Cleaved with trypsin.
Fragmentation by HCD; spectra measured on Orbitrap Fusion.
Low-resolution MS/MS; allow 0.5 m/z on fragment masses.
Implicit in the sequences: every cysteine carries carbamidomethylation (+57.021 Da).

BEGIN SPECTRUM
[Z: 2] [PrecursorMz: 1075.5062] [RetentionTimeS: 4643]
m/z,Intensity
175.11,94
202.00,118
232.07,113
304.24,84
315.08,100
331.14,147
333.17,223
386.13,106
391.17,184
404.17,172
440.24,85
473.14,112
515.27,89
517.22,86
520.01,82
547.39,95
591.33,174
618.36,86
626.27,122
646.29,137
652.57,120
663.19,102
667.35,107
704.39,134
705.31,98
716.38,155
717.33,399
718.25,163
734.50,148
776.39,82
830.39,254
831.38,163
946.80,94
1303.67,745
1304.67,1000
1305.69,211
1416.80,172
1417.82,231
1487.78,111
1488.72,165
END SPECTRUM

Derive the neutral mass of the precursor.
Result 2148.998 Da; calc: (m/z − 1.00728) × 2.

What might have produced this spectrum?
NSMACVALPTCGLALAESER (99%)

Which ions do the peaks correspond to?
175.11 (y1); 202.00 (b2); 304.24 (y2); 315.08 (b3-H2O); 333.17 (b3); 386.13 (b4-H2O); 391.17 (y3); 404.17 (b4); 591.33 (y5); 646.29 (b6-NH3); 652.57 (y12²⁺); 663.19 (b6); 704.39 (y6); 716.38 (b7-H2O); 717.33 (b7-NH3); 718.25 (b7-NH3 M+1); 734.50 (b7); 830.39 (b8-NH3); 831.38 (b8-NH3 M+1); 1303.67 (y12); 1416.80 (y13); 1487.78 (y14)